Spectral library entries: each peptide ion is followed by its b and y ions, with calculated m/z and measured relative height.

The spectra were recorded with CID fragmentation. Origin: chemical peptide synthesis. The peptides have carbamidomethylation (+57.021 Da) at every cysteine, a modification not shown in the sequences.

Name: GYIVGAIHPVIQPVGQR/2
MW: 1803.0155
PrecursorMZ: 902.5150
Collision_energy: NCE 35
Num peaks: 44
303.178 1 y2
334.176 2 b3
360.199 2 y3
406.227 1 b8^2+
433.245 1 b4
454.753 1 b9^2+
459.267 2 y4
490.266 1 b5
497.296 1 y9^2+
504.287 1 b10^2+
556.320 16 y5
561.303 11 b6
565.825 3 y10^2+
622.367 1 y11^2+
624.859 1 b12^2+
657.886 2 y12^2+
673.385 1 b13^2+
674.387 7 b7
684.379 10 y6
686.396 7 y13^2+
722.919 1 b14^2+
735.931 10 y14^2+
751.430 1 b15^2+
792.473 3 y15^2+
797.463 7 y7
811.446 41 b8
815.459 1 b16^2+
874.004 1 y16^2+
896.531 2 y8
908.499 1 b9
993.584 100 y9
1007.567 3 b10
1120.651 8 b11
1130.643 56 y10
1243.727 11 y11
1248.710 9 b12
1314.764 2 y12
1345.763 1 b13
1371.786 7 y13
1444.831 1 b14
1470.854 2 y14
1501.853 1 b15
1583.938 1 y15
1629.911 1 b16

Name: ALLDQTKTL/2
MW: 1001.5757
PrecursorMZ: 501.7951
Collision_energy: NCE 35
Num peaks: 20
185.128 27 b2
233.150 66 y2
295.679 1 y5^2+
298.213 15 b3
353.193 1 y6^2+
361.245 14 y3
385.724 4 b7^2+
409.735 54 y7^2+
413.239 20 b4
436.248 52 b8^2+
462.292 18 y4
466.277 6 y8^2+
541.298 13 b5
590.351 19 y5
642.346 24 b6
705.378 57 y6
770.441 100 b7
818.462 73 y7
871.488 76 b8
931.546 1 y8

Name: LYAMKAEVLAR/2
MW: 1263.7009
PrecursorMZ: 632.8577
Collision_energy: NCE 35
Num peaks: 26
246.156 5 y2
277.155 23 b2
294.179 1 y5^2+
304.167 1 b5^2+
348.192 47 b3
359.240 8 y3
393.745 12 y7^2+
404.207 3 b7^2+
458.309 22 y4
459.265 20 y8^2+
479.232 9 b4
494.784 68 y9^2+
510.283 1 b9^2+
576.316 47 y10^2+
587.351 32 y5
607.327 6 b5
658.388 100 y6
678.364 12 b6
786.483 58 y7
807.407 10 b7
906.475 5 b8
917.524 32 y8
988.561 39 y9
1019.559 8 b9
1090.597 7 b10
1151.624 1 y10

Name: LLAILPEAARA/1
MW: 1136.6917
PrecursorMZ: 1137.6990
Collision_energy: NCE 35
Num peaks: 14
317.193 2 y3
388.230 100 y4
411.297 60 b4
517.273 5 y5
524.381 38 b5
614.326 79 y6
621.433 21 b6
727.410 37 y7
750.476 9 b7
821.513 12 b8
840.494 14 y8
892.550 7 b9
911.531 23 y9
1048.651 26 b10

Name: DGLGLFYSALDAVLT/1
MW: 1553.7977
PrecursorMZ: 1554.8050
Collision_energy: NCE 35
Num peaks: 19
518.282 1 y5
603.314 1 b6
631.366 1 y6
702.403 1 y7
766.377 3 b7
789.435 1 y8
853.409 2 b8
924.446 4 b9
952.499 1 y9
1037.530 10 b10
1099.567 2 y10
1152.557 9 b11
1212.651 1 y11
1223.594 25 b12
1269.672 1 y12
1322.663 100 b13
1382.757 1 y13
1435.747 74 b14
1439.778 1 y14

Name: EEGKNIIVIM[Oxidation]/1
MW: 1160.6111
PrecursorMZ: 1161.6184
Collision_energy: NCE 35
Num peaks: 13
378.206 1 y3
444.209 2 b4
491.290 3 y4
558.252 5 b5
604.374 2 y5
671.336 23 b6
718.417 3 y6
784.420 44 b7
846.512 1 y7
883.488 60 b8
903.533 14 y8
996.572 100 b9
1032.576 3 y9

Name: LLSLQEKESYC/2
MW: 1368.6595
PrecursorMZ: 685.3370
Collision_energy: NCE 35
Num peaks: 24
227.175 11 b2
314.207 13 b3
342.112 38 y2
408.166 1 y6^2+
427.292 6 b4
429.144 6 y3
471.269 1 b8^2+
472.195 10 y7^2+
528.737 4 y8^2+
555.350 15 b5
558.186 7 y4
572.253 25 y9^2+
596.316 7 b10^2+
628.795 26 y10^2+
684.393 1 b6
812.488 10 b7
815.324 63 y6
941.530 24 b8
943.383 46 y7
1028.562 57 b9
1056.467 24 y8
1143.499 81 y9
1191.626 100 b10
1256.583 1 y10